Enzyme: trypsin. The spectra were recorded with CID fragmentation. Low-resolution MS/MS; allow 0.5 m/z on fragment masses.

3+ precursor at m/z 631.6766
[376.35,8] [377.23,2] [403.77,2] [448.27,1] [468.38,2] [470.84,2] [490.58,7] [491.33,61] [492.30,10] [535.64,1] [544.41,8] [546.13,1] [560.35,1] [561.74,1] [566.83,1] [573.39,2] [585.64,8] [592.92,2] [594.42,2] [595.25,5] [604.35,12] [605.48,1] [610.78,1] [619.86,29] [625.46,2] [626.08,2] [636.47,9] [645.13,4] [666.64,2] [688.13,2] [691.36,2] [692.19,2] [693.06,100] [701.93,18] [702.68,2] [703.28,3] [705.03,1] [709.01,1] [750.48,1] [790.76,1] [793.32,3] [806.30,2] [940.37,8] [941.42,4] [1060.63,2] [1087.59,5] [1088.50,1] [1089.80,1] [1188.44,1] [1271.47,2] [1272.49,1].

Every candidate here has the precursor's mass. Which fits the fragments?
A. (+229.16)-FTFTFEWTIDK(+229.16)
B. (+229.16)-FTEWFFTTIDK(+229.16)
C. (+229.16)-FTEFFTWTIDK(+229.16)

Candidate B.

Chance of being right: 99%
Marked peaks: y1 at 376.35 | b5++ at 470.84 | y2 at 491.33 | y2 isotope at 492.30 | b6++ at 544.41 | b7-H2O++ at 585.64 | y3 at 604.35 | y3 isotope at 605.48 | b8-H2O++ at 636.47 | b9-H2O++ at 693.06 | b9++ at 701.93 | b4 at 793.32 | b5 at 940.37 | b5 isotope at 941.42 | b6 at 1087.59 | b6 isotope at 1088.50 | b8-H2O at 1271.47 | b8-H2O isotope at 1272.49